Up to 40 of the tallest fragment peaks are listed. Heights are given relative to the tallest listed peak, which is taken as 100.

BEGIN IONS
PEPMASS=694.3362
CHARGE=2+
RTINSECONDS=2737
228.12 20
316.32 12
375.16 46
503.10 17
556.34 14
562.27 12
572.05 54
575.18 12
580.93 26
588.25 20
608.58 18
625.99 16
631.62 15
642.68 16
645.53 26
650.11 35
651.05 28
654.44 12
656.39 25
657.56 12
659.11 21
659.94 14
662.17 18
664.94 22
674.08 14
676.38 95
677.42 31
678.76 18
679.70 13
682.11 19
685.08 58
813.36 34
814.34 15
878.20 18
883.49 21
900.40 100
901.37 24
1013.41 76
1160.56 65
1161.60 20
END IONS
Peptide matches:
1) NLFLSYNC[+71.0371]QSK [favoured]
Precursor neutral mass: 1386.658 Da
Fragment ions: 900.40 y7; 1013.41 y8; 1160.56 y9; 685.08 precursor-H2O^2+; 375.16 b3; 650.11 y5; 813.36 y6; 580.93 y9^2+; 901.37 y7 M+1; 228.12 b2; 1161.60 y9 M+1; 814.34 y6 M+1; 575.18 b5

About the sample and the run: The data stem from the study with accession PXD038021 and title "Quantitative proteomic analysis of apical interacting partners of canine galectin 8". The sample is from Canis lupus familiaris. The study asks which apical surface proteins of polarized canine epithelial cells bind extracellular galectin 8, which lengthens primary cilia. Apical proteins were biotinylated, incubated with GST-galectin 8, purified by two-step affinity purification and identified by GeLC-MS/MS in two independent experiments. Recorded for this sample: treatment: GST-galectin 8 pull-down; extract: apical biotinylation and two-step affinity purification. The digest was prepared with trypsin. Mass spectrometer: LTQ Orbitrap Elite. Fragmentation method: CID. Fragment m/z values are accurate only to about 0.5.